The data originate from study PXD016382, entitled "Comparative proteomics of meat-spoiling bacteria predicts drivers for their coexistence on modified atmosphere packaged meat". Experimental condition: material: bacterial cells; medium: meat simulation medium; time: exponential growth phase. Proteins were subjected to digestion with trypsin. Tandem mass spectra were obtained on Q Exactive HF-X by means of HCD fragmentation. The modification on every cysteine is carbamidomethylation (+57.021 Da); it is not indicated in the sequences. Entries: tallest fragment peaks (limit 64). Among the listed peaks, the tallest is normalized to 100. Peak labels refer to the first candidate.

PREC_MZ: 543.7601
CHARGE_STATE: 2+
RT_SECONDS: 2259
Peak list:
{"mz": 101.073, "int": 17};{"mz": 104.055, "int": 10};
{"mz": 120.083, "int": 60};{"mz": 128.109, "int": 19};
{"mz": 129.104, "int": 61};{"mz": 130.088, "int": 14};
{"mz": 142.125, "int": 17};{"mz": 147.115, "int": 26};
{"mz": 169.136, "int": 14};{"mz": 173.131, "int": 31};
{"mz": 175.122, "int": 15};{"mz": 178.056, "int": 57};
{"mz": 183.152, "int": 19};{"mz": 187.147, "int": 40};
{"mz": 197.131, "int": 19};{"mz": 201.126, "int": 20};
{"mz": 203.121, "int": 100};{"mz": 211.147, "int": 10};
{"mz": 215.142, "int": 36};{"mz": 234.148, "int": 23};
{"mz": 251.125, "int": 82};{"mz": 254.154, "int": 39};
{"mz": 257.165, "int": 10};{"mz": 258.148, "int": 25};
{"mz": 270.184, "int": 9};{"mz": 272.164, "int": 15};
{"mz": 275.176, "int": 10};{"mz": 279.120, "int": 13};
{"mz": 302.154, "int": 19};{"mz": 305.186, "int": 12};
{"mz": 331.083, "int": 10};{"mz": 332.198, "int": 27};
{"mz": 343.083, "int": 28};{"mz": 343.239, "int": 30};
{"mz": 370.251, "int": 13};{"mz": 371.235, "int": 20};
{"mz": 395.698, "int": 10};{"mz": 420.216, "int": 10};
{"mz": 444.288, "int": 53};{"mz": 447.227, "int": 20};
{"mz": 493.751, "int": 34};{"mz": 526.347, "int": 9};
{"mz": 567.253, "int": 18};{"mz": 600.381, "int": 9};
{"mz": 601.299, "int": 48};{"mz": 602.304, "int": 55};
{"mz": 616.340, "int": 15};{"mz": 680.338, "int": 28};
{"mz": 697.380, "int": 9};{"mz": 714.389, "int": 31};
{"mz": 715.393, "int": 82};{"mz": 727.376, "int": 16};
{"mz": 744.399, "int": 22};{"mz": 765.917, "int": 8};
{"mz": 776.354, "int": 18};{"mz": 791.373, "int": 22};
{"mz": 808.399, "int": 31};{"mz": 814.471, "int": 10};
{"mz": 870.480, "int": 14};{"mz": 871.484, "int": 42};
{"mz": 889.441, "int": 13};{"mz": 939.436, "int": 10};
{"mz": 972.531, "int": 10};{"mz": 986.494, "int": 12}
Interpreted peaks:
m/z 147.115: y1
m/z 305.186: y3
m/z 420.216: y4
m/z 567.253: y5
m/z 680.338: y6
m/z 808.399: y7
m/z 939.436: y8
m/z 279.120: b2
m/z 129.104: y1-18
m/z 130.088: y1-17
m/z 201.126: y2-17
m/z 616.340: y6-64
m/z 744.399: y7-64
m/z 791.373: y7-17
m/z 395.698: y7-18^2
m/z 251.125: a2
m/z 101.073: Imm-Q
m/z 104.055: Imm-M
m/z 120.083: Imm-F
Match: FMQLM[+15.9949]DSAK
Chance of being right: 0.99
Other contenders: none close
Modified residues: oxidation on M5; Monoisotopic mass: 1085.4886 Da; Precursor mass error: +15.7 ppm; Intensity explained: 29%; Backbone bonds with an ion: 7 of 8; Source protein: Carbamoyl phosphate synthase small chain (pyrAA, A0A1D2JX70); Position in protein: 349-357; Organism: Brochothrix thermosphacta; Neutral mass: 1085.506 Da; Order not shown by the fragments: S7-A8